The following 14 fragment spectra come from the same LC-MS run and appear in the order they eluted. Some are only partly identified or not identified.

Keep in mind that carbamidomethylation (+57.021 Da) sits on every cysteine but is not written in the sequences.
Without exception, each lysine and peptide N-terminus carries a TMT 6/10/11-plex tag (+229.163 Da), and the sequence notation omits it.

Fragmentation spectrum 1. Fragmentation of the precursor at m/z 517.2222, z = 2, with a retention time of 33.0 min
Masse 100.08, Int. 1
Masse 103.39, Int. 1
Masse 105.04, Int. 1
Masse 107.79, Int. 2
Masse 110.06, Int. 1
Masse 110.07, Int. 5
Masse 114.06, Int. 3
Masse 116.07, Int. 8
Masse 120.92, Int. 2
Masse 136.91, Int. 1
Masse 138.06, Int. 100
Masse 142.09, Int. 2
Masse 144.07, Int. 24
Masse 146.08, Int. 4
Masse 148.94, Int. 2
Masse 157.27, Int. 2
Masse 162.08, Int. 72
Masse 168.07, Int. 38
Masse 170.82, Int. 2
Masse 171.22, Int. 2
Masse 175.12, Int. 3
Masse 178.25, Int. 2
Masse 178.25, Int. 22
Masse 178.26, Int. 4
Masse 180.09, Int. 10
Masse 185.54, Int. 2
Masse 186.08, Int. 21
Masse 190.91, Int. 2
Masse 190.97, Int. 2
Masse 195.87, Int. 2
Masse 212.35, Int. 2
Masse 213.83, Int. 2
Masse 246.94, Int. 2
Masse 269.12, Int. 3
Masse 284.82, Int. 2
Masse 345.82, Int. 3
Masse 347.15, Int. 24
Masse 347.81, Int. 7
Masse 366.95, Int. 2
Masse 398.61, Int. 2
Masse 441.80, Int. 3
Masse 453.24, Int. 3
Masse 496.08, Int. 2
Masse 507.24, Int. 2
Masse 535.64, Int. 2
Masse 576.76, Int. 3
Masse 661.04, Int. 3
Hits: unassigned

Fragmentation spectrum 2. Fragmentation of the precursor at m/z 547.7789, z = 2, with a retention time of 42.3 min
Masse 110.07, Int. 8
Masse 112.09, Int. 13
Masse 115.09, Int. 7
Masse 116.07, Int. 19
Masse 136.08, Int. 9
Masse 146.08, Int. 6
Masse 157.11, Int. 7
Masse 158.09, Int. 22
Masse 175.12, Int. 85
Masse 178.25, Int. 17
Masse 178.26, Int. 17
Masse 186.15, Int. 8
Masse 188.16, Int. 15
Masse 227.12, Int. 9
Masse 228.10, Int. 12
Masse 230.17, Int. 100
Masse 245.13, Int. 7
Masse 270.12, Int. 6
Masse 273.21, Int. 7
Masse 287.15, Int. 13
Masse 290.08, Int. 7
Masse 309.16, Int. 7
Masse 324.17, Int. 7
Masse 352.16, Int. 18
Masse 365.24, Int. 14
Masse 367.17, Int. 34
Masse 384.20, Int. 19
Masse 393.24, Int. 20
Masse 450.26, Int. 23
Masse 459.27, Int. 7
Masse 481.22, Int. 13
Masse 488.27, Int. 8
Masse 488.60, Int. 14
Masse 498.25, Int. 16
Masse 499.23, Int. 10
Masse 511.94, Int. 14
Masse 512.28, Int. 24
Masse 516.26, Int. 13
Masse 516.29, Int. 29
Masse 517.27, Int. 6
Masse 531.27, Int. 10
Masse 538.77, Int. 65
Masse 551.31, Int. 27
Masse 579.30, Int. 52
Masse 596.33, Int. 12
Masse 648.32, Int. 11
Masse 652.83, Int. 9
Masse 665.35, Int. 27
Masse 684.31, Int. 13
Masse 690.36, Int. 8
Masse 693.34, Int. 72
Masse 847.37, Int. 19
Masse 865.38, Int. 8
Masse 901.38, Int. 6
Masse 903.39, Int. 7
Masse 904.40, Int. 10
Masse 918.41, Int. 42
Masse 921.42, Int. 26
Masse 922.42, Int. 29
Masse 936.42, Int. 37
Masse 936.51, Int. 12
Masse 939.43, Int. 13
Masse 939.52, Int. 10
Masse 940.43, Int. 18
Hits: not identified

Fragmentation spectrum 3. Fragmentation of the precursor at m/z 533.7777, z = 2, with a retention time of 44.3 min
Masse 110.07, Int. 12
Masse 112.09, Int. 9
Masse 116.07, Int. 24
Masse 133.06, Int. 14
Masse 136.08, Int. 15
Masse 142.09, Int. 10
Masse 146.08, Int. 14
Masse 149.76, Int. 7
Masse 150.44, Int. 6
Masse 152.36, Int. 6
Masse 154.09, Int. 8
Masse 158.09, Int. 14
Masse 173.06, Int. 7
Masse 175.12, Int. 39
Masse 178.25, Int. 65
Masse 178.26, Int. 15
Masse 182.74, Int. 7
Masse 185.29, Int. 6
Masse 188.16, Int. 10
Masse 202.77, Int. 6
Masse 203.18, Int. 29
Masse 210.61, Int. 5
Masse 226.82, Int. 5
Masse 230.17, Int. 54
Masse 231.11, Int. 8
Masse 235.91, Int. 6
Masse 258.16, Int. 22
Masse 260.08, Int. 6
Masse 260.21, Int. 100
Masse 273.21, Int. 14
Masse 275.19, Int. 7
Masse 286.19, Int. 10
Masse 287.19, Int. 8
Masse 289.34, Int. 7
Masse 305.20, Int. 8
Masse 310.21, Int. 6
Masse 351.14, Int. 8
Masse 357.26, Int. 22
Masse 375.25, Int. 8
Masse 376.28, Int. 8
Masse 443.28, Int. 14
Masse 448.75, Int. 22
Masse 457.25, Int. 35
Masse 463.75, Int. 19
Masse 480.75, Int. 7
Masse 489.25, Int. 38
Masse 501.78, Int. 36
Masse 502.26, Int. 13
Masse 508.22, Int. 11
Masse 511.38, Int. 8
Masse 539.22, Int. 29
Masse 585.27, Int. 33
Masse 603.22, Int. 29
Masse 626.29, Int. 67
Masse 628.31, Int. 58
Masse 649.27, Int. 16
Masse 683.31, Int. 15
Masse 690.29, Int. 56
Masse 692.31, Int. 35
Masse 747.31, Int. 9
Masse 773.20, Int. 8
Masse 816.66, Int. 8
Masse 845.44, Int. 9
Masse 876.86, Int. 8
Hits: not identified

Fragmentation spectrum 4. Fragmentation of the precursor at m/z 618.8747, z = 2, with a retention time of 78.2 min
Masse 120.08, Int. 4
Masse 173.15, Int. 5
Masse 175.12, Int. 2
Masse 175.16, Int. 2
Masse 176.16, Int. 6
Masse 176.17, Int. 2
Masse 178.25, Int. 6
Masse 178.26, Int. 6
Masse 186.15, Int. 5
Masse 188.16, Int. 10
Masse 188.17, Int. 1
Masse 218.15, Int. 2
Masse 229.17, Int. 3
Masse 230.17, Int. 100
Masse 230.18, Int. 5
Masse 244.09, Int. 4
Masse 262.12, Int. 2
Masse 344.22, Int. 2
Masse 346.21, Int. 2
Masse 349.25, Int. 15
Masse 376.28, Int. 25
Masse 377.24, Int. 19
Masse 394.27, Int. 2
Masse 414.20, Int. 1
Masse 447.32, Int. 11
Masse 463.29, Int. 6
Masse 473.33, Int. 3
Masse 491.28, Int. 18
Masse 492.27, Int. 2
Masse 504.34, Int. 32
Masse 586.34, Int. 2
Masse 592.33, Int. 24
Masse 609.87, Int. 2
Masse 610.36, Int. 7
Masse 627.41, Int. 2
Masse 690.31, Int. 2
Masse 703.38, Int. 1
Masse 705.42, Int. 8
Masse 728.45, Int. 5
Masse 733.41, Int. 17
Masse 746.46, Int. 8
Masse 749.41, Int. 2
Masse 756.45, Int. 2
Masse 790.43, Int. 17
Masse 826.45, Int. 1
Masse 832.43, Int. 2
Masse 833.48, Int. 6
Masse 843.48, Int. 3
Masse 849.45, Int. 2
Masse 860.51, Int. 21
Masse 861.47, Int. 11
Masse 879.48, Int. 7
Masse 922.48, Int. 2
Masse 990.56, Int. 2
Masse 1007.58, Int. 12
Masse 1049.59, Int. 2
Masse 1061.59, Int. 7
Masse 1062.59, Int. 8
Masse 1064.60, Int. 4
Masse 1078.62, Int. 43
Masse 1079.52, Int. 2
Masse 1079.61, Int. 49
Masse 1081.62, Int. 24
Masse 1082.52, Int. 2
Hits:
#1 FNELGAK [0.55]
Peak identities:
  376.28 y_1
  447.32 y_2
  504.34 y_3
  746.46 y_5
  860.51 y_6
  377.24 b_1
  491.28 b_2
  733.41 b_4
  790.43 b_5
  861.47 b_6
  728.45 y_5-H2O
  843.48 y_6-NH3
  349.25 a_1
  463.29 a_2
  592.33 a_3
  705.42 a_4
  833.48 a_6
  609.87 precursor-H2O++
  610.36 precursor-NH3++
  244.09 int. NE
  414.20 int. NELG
  120.08 imm. F
  230.17 whole tag

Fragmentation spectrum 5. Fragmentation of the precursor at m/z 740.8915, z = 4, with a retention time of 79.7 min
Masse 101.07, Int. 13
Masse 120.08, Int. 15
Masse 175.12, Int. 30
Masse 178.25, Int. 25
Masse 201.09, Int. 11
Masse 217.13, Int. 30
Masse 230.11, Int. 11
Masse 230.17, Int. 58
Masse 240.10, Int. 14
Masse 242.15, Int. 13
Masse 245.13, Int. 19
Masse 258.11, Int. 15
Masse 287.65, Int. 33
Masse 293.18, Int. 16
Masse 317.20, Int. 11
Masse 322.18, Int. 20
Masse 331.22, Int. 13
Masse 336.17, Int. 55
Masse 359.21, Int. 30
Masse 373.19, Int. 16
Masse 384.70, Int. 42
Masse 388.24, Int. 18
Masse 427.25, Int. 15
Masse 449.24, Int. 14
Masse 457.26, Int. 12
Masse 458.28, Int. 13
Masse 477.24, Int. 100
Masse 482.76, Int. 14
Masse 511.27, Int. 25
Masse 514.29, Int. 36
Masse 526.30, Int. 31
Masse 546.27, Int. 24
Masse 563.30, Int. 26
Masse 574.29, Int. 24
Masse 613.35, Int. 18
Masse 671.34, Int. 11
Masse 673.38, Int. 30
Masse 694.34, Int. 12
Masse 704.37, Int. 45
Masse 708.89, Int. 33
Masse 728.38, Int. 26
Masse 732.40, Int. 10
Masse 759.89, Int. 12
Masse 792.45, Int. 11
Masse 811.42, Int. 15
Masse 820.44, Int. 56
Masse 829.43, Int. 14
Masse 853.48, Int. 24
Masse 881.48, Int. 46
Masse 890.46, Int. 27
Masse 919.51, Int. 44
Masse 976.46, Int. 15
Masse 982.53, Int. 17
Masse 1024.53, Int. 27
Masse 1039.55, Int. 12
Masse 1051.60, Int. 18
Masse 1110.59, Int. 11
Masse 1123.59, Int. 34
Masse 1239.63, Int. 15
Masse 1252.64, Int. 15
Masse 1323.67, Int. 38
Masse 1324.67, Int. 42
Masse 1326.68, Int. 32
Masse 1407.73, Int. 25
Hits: none found
A peptide near this m/z would explain some peaks: EVSQFVPYQR (2+, m/z 741.41): y_1 175.12, b_2 458.28, y_4 563.30, b_4 673.38, b_5 820.44, b_6 919.51, y_8 1024.53, y_9 1123.59

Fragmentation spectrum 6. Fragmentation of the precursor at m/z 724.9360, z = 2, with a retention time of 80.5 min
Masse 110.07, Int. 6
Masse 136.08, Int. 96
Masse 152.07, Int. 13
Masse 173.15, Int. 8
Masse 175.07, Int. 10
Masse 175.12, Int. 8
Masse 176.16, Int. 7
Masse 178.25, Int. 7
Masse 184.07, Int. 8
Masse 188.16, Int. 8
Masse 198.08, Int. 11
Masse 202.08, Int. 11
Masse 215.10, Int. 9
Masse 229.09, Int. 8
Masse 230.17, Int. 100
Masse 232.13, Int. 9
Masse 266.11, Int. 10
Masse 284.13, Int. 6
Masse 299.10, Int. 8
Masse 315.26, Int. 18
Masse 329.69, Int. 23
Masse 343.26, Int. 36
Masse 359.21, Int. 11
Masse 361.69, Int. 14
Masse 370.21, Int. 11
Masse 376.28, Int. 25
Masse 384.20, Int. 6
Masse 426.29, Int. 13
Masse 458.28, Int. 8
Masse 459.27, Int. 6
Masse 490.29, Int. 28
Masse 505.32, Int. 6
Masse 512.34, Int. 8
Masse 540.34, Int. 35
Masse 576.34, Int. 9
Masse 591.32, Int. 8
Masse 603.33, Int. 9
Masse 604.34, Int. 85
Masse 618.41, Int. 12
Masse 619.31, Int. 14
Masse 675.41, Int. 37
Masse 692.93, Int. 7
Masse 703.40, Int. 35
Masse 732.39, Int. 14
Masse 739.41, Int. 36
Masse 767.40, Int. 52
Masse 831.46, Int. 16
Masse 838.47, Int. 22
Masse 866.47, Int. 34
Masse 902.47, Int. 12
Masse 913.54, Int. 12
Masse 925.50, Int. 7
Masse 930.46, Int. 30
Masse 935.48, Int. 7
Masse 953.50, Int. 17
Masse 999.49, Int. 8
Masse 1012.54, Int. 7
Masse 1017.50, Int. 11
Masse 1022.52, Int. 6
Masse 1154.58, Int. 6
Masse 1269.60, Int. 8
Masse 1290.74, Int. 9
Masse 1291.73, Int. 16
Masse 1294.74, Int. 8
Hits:
#1 TCQLVLEK [0.75]
Peak identities:
  376.28 y_1
  505.32 y_2
  618.41 y_3
  619.31 b_3
  732.39 b_4
  831.46 b_5
  591.32 a_3
  230.17 whole tag

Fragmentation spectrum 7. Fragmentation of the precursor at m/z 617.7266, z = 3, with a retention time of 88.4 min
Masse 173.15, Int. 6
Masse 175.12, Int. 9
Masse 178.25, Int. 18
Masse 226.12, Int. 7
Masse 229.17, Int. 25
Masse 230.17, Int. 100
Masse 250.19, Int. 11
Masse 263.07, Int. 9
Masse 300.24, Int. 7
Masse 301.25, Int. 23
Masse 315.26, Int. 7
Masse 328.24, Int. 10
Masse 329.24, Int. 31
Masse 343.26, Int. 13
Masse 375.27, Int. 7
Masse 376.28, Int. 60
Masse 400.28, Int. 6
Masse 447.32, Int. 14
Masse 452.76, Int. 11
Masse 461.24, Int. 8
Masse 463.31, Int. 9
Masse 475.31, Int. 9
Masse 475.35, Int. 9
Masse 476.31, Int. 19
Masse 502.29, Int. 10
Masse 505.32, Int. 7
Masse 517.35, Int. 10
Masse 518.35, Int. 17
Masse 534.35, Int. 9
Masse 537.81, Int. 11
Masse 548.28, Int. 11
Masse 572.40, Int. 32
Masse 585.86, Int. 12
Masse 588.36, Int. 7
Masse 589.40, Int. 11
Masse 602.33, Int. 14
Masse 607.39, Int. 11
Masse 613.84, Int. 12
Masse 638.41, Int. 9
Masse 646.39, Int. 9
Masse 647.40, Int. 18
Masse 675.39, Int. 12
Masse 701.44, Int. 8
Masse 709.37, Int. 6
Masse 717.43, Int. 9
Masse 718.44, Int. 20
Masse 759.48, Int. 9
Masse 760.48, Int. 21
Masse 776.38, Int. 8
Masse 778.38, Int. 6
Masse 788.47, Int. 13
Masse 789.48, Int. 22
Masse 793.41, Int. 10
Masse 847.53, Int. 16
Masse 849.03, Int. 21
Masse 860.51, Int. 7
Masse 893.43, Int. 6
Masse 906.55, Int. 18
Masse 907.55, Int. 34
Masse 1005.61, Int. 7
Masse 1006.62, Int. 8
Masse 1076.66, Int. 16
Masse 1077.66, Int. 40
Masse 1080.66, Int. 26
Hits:
#1 GIVEKIDYVK [0.50]
Peak identities:
  376.28 y_1
  475.35 y_2
  638.41 y_3
  400.28 b_2
  607.39 b_7++
  230.17 whole tag
Apparently also in the isolation window: VFLEAAK (2+, m/z 618.40): y_2 447.32, b_2 476.31, y_3 518.35, b_3 589.40, y_4 647.40, b_4 718.44, y_5 760.48, b_5 789.48, b_6 860.51, y_6 907.55

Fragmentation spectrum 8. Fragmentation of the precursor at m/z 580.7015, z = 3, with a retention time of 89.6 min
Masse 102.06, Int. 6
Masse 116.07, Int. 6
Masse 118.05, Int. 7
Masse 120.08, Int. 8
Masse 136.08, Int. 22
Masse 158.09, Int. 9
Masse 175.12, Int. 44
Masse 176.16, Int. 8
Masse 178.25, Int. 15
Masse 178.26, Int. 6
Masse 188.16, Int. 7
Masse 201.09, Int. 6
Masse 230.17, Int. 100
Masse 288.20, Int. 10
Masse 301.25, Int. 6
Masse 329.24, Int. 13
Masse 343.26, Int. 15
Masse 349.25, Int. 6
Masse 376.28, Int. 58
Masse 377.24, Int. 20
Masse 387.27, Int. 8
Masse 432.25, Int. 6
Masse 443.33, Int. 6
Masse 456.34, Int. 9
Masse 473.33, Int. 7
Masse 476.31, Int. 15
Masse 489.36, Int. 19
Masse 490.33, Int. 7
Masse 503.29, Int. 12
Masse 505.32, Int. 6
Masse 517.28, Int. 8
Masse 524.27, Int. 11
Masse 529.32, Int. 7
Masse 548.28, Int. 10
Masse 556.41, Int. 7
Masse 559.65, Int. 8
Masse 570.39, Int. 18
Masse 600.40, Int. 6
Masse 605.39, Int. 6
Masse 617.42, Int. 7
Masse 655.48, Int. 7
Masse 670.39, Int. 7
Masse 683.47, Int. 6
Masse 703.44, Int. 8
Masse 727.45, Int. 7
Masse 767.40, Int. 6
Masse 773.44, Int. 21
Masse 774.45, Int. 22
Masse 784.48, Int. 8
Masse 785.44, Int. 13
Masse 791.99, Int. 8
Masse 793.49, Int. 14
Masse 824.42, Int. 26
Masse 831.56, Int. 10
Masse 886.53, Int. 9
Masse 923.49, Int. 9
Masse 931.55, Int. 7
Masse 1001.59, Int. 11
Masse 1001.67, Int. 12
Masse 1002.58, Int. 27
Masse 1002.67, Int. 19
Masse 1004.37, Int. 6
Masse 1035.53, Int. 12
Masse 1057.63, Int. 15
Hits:
#1 LLNIPGEKELR [0.85]
Backbone bonds with an ion: 6 of 10
Peak identities:
  175.12 y_1
  288.20 y_2
  1057.63 y_7
  529.32 y_7++
  343.26 b_1
  456.34 b_2
  570.39 b_3
  683.47 b_4
  158.09 y_1-NH3
  886.53 y_5-NH3
  655.48 a_4
  102.06 imm. E
  230.17 whole tag

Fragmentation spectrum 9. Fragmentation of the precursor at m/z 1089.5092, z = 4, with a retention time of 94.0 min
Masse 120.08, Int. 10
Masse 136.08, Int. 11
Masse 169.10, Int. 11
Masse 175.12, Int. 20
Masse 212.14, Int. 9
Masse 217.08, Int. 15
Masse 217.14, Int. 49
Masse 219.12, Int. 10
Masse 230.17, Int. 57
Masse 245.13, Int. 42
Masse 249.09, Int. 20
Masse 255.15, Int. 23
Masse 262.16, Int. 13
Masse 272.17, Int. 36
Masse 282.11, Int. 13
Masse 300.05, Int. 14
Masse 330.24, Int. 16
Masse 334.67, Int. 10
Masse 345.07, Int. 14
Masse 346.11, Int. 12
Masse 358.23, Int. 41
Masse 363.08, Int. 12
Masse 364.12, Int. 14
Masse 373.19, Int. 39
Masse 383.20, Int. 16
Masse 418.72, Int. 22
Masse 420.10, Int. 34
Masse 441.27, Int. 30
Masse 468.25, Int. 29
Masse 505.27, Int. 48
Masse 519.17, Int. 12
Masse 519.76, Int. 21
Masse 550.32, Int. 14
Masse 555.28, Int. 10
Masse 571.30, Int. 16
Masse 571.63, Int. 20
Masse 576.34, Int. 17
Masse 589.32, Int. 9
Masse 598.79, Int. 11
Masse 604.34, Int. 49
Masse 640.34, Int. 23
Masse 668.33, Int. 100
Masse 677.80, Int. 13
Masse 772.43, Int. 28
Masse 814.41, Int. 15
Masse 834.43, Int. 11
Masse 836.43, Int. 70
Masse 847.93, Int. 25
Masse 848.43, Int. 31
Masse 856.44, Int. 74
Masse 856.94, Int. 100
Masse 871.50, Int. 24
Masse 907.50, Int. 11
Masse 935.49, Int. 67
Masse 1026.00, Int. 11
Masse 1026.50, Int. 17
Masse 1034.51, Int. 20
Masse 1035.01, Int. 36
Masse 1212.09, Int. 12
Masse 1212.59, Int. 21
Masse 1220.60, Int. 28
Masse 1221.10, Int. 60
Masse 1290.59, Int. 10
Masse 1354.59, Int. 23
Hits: unassigned

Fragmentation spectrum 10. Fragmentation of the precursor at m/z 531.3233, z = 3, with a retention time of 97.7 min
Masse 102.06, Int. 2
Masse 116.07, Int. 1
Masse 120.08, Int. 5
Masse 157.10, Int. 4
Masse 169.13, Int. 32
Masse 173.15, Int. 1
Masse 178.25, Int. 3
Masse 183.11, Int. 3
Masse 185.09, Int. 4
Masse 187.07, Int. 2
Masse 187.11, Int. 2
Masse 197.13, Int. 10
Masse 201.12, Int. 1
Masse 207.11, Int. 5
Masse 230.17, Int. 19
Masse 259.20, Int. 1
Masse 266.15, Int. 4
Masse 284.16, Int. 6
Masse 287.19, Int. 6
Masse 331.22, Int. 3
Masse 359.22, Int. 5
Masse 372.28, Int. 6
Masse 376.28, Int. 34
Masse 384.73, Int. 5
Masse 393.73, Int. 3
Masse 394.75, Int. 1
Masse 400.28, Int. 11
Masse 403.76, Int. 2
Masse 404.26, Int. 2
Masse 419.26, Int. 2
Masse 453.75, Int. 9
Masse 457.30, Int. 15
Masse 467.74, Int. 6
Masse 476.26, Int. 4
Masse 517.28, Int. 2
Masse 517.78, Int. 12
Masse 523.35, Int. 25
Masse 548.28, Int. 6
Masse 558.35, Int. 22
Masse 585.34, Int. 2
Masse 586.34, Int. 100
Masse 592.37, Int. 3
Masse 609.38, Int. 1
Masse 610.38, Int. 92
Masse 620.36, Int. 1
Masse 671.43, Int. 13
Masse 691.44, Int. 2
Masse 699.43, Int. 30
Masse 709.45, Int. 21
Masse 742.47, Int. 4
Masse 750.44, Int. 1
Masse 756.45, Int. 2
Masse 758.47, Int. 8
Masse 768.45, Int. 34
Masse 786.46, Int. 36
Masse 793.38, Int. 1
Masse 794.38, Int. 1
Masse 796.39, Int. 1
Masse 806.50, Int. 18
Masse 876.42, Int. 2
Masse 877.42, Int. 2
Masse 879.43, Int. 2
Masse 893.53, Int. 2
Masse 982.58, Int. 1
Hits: not identified

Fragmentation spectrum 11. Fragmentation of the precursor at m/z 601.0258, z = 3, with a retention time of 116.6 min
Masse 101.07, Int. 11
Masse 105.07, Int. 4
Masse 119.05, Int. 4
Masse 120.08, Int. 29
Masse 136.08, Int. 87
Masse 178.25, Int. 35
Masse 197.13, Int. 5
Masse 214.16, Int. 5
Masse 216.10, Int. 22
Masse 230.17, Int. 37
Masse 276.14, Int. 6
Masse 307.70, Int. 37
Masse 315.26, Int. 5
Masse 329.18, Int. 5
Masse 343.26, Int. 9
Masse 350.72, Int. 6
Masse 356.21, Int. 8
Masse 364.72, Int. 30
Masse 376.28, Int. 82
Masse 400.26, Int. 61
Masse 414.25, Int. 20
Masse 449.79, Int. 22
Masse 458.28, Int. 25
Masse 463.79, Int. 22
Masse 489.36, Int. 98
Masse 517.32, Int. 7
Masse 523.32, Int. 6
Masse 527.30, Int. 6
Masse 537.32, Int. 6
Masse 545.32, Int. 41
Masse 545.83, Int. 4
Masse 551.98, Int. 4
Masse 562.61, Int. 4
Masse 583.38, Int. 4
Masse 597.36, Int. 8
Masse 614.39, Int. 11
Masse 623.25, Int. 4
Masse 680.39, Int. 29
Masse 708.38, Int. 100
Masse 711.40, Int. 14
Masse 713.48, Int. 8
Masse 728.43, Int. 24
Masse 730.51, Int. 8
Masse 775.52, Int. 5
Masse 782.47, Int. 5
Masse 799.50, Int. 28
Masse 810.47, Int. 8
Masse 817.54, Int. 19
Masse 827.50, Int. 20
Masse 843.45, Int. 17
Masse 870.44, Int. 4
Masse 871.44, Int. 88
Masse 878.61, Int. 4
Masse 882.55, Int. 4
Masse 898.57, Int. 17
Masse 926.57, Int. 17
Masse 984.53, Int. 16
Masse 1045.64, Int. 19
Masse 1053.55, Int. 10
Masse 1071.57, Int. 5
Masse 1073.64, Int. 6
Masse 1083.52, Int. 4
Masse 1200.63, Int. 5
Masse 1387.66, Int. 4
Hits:
#1 IDSYYISQLLK [0.99]
Backbone bonds with an ion: 9 of 10
Peak identities:
  376.28 y_1
  489.36 y_2
  730.51 y_4
  817.54 y_5
  343.26 b_1
  458.28 b_2
  545.32 b_3
  708.38 b_4
  871.44 b_5
  984.53 b_6
  1071.57 b_7
  713.48 y_4-NH3
  527.30 b_3-H2O
  1053.55 b_7-H2O
  315.26 a_1
  517.32 a_3
  680.39 a_4
  843.45 a_5
  216.10 int. SQ
  329.18 int. ISQ
  101.07 imm. Q
  136.08 imm. Y
  230.17 whole tag

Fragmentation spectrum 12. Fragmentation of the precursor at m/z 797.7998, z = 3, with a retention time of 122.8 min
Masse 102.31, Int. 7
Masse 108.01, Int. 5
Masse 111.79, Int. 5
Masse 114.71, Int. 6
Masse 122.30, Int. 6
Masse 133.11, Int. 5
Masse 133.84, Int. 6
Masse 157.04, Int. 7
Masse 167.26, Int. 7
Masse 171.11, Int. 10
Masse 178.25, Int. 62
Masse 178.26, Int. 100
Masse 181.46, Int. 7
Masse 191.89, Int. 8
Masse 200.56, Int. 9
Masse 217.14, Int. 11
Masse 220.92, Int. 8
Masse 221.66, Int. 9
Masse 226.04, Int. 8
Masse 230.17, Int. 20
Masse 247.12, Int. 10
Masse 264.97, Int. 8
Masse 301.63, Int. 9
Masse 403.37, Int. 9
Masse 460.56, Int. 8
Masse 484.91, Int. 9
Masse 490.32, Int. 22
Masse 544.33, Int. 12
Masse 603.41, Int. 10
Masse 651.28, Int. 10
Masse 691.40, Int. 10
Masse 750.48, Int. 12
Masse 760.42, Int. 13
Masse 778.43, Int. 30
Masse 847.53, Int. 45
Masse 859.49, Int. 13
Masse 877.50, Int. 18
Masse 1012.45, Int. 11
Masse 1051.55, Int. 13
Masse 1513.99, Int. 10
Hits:
#1 NTVFSVPLTDQLPFLNK [0.99]
Backbone bonds with an ion: 8 of 16
Peak identities:
  490.32 y_2
  603.41 y_3
  750.48 y_4
  847.53 y_5
  544.33 b_3
  691.40 b_4
  778.43 b_5
  877.50 b_6
  760.42 b_5-H2O
  859.49 b_6-H2O
  230.17 whole tag

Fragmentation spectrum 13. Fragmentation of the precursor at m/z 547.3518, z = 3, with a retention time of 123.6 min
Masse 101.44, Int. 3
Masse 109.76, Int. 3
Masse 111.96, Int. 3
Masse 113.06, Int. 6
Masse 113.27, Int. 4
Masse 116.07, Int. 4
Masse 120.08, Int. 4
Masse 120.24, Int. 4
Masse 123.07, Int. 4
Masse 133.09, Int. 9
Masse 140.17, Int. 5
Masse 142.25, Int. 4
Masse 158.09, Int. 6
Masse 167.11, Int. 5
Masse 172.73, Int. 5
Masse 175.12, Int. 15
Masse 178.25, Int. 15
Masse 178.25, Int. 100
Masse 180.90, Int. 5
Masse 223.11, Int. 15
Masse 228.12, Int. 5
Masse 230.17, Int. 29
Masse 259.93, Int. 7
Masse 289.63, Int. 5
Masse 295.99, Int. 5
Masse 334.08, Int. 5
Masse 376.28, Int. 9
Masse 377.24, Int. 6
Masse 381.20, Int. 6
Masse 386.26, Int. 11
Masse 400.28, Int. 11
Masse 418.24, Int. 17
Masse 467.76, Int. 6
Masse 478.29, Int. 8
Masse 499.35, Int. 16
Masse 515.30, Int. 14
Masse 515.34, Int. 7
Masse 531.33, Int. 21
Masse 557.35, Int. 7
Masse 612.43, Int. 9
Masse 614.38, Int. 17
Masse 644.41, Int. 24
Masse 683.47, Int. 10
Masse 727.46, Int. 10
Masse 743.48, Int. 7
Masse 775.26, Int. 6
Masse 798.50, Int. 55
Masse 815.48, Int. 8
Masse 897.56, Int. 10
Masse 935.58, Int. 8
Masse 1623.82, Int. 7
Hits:
#1 GVLLADVVLIGVSR [0.99]
Backbone bonds with an ion: 10 of 13
Peak identities:
  175.12 y_1
  418.24 y_4
  531.33 y_5
  644.41 y_6
  743.48 y_7
  386.26 b_2
  499.35 b_3
  612.43 b_4
  683.47 b_5
  798.50 b_6
  897.56 b_7
  158.09 y_1-NH3
  230.17 whole tag

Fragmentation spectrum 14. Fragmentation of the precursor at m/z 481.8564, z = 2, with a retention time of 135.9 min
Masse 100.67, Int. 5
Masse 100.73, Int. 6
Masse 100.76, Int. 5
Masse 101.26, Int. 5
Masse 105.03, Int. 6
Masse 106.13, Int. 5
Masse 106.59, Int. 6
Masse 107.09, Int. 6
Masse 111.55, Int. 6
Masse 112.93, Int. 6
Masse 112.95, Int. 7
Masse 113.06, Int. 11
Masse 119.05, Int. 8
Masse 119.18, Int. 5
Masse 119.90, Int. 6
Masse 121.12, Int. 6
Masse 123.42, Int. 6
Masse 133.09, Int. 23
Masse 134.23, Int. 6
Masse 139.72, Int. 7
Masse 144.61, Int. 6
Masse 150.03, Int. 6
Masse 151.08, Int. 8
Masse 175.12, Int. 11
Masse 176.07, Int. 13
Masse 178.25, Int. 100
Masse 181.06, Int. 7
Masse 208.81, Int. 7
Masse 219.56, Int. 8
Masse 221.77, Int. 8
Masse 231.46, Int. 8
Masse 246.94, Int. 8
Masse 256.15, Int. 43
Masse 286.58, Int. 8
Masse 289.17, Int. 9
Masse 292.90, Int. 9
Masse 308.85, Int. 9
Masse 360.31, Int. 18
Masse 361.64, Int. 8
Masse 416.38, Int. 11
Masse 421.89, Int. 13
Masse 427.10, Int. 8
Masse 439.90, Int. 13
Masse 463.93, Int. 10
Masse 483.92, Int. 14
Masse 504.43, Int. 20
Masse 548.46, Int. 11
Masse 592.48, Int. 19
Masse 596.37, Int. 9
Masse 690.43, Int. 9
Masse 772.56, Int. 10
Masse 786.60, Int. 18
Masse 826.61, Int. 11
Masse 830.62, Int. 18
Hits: unknown

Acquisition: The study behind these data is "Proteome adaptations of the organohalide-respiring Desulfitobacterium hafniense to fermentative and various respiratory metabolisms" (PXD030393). The sample was taken from Desulfitobacterium hafniense DCB-2. Sample details: strain: DCB-2; material: cells; extract: OFF-Gel peptide fraction; fraction: 07. The protein sample was treated with trypsin for digestion. Fragmentation: HCD; instrument: Orbitrap Fusion Lumos.